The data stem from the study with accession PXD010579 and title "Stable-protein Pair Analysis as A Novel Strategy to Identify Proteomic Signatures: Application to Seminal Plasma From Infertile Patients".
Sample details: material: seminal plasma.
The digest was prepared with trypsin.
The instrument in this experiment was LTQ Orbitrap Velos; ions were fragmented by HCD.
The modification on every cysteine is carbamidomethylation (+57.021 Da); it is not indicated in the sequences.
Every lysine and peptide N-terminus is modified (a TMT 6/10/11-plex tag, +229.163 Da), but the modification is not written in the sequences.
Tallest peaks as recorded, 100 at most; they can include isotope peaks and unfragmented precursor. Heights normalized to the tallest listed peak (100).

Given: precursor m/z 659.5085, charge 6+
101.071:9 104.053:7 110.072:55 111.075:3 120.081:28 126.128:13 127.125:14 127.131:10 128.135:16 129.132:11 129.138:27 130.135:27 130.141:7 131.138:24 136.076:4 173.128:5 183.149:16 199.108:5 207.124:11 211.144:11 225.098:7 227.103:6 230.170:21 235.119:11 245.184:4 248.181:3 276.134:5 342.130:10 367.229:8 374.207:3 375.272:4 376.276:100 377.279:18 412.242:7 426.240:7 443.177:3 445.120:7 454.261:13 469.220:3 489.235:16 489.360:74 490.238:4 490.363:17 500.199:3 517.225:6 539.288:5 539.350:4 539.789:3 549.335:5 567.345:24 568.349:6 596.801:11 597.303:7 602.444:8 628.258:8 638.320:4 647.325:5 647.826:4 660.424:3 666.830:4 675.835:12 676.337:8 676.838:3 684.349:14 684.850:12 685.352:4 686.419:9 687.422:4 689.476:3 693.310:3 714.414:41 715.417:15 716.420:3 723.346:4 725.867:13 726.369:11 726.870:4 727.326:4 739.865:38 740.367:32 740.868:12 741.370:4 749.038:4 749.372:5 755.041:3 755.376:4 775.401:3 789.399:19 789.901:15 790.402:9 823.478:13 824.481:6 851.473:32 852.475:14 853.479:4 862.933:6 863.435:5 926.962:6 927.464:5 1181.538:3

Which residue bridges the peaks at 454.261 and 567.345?
A difference of 113.084 is observed; it matches leucine or isoleucine (L/I), residue mass 113.084.

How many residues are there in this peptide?
30 residues.

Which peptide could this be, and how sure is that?
HSLFHPEDTGQVFQVSHSFPHPLYDMSLLK (confidence 99%)

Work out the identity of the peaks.
  376.276 y1
  489.360 y2
  245.184 y2 2+
  602.444 y3
  689.476 y4
  367.229 b1
  454.261 b2
  567.345 b3
  714.414 b4
  851.473 b5
  426.240 b5 2+
  539.288 b7 2+
  596.801 b8 2+
  647.325 b9 2+
  675.835 b10 2+
  739.865 b11 2+
  789.399 b12 2+
  862.933 b13 2+
  926.962 b14 2+
  755.041 b18 3+
  549.335 b3-H2O
  638.320 b9-H2O 2+
  666.830 b10-H2O 2+
  539.350 a3
  686.419 a4
  823.478 a5
  183.149 int. PL-CO
  199.108 int. PE-CO
  207.124 int. HP-CO
  211.144 int. PL
  225.098 int. SH
  227.103 int. PE
  235.119 int. HP
  276.134 int. FQ
  342.130 int. PED
  374.207 int. PLY
  443.177 int. PEDT
  469.220 int. HSFP
  489.235 int. PLYD
  500.199 int. PEDTG
  628.258 int. PEDTGQ
  723.346 int. PHPLYD
  101.071 Q immonium
  104.053 M immonium
  110.072 H immonium
  120.081 F immonium
  136.076 Y immonium
  230.170 tag ion
  126.128 reporter ion
  127.125 reporter ion
  127.131 reporter ion
  128.135 reporter ion
  129.132 reporter ion
  129.138 reporter ion
  130.135 reporter ion
  130.141 reporter ion
  131.138 reporter ion
  111.075 H immonium isotope
  377.279 y1 isotope
  490.238 int. PLYD isotope
  490.363 y2 isotope
  539.789 b7 2+ isotope
  568.349 b3 isotope
  597.303 b8 2+ isotope
  647.826 b9 2+ isotope
  676.337 b10 2+ isotope
  676.838 b10 2+ 2nd isotope
  687.422 a4 isotope
  715.417 b4 isotope
  716.420 b4 2nd isotope
  740.367 b11 2+ isotope
  740.868 b11 2+ 2nd isotope
  741.370 b11 2+ 3rd isotope
  755.376 b18 3+ isotope
  789.901 b12 2+ isotope
  790.402 b12 2+ 2nd isotope
  824.481 a5 isotope
  852.475 b5 isotope
  853.479 b5 2nd isotope
  863.435 b13 2+ isotope
  927.464 b14 2+ isotope

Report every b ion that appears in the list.
b1, b2, b3, b4, b5, b7, b8, b9, b10, b11, b12, b13, b14 and b18.

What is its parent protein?
Prostate-specific antigen (KLK3, P07288), residues 78 to 107.

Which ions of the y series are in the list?
y1, y2, y3 and y4.